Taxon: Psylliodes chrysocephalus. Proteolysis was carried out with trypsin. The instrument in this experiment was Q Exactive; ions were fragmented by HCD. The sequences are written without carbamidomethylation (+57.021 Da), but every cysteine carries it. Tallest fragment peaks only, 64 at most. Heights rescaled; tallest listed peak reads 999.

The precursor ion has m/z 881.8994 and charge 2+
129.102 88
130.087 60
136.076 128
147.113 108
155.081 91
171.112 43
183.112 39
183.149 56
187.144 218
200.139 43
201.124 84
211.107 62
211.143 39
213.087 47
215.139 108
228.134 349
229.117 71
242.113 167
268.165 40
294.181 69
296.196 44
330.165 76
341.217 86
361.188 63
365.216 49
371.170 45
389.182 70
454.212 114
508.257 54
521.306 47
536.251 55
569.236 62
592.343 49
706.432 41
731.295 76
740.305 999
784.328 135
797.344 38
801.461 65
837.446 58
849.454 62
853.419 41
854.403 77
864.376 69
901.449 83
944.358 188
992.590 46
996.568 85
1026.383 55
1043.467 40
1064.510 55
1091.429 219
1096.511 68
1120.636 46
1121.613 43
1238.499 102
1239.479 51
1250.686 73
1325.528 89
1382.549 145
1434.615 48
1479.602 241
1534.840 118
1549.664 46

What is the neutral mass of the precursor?
The neutral mass is 1761.784 Da, from (m/z − 1.00728) × 2.

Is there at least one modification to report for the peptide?
No, nothing to report.

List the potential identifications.
LGIPGSFFCSQDCFK
Probability: 0.99

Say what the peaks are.
y1 147.113, y2 294.181, y3 454.212, y4 569.236, y6 784.328, y7 944.358, y8 1091.429, y9 1238.499, y10 1325.528, y11 1382.549, y12 1479.602, y12++ 740.305, b2 171.112, y1-H2O 129.102, y1-NH3 130.087, y12-H2O++ 731.295, int PG 155.081, int IP-CO 183.149, int IP 211.143, int PGS 242.113, int GIP 268.165, int PGSF 389.182, int PGSFF 536.251

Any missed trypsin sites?
The peptide contains none.

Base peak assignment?
The peak at m/z 740.305 comes from y12++, that is, the last 12 residues (PGSFFCSQDCFK), charge 2+.

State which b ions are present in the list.
b2.

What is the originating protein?
Methionine aminopeptidase (PSYICH_LOCUS11040, A0A9P0CZ48), residues 26 to 40.